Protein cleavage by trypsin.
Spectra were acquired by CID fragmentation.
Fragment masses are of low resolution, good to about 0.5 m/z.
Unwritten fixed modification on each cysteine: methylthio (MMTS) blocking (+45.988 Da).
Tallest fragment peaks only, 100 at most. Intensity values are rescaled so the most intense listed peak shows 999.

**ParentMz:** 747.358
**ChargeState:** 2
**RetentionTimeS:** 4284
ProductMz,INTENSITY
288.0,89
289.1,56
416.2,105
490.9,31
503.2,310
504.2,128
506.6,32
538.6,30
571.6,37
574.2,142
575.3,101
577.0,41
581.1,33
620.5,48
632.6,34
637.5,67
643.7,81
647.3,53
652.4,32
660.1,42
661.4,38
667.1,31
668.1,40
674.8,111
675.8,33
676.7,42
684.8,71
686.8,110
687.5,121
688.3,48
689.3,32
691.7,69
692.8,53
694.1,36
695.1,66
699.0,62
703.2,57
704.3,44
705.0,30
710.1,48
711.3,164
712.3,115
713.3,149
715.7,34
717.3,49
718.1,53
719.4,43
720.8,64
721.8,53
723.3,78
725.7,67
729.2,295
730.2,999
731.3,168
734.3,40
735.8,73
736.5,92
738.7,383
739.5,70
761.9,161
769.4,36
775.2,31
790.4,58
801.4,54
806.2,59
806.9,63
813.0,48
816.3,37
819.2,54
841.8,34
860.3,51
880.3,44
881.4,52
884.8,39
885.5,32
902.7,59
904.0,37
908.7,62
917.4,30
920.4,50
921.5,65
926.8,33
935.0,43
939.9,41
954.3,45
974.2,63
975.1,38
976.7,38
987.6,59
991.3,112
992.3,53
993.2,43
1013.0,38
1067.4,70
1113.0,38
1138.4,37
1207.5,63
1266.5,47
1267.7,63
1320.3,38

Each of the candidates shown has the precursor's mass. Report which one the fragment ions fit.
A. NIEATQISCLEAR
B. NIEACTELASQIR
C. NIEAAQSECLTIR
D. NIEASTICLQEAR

B, i.e. NIEACTELASQIR. Count of matched b and y ions: 2 for A, 12 for B, 3 for C and 4 for D.

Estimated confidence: 99%
Marked peaks:
288.0 y2
416.2 y3
503.2 y4
574.2 y5
687.5 y6
816.3 y7
917.4 y8
1266.5 y11
920.4 b8
991.3 b9
738.7 precursor-18^2
504.2 y4+i
992.3 b9+i